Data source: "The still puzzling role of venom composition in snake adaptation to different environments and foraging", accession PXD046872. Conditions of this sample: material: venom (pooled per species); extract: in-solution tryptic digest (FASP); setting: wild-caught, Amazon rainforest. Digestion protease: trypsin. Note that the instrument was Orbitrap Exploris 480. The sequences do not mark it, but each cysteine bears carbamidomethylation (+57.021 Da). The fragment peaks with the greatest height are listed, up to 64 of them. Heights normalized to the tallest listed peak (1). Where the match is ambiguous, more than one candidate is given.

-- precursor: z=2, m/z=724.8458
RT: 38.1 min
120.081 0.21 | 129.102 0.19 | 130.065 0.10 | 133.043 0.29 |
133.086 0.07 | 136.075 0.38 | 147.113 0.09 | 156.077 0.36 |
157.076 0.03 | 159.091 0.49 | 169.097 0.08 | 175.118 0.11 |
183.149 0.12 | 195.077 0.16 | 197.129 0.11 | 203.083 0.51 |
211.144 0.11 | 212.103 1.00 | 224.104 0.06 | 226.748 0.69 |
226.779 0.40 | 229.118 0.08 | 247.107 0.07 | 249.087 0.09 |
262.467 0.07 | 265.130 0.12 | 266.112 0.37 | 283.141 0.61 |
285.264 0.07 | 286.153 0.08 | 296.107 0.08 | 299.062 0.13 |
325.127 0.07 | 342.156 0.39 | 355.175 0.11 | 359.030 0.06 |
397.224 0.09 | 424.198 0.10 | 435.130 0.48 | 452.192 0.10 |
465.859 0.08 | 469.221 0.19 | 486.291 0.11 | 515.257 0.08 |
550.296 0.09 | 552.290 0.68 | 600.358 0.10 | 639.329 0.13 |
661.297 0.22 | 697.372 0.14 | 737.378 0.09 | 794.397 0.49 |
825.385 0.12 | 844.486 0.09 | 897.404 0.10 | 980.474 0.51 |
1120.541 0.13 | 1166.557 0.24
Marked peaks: {"156.077": "y1 +H", "342.156": "y2 +W", "552.290": "y4 +PI", "737.378": "y6 +GQ", "794.397": "y7 +G", "980.474": "y8 +W", "1166.557": "y9 +W", "212.103": "b2 +NP", "283.141": "b3 +A", "469.221": "b4 +W", "897.404": "b8", "195.077": "b2-NH3", "265.130": "b3-H2O", "266.112": "b3-NH3", "452.192": "b4-NH3", "169.097": "int. PA", "183.149": "int. PI-CO", "211.144": "int. PI", "355.175": "int. PAW", "397.224": "int. PIW", "159.091": "immonium W"}
Plausible peptides:
1. NPAWWGGQPIWH | very strong, 99%
Formula: C71H89N19O15 | Calculated mass: 1447.6786 Da | Mass error: -1.0 ppm | Bonds covered: 8 of 11 | Source protein: BATXPDE1 (A0A1L8D6B7) | Location: 185-196 | Neutral mass: 1447.677 Da | Specificity: one end was not made by the enzyme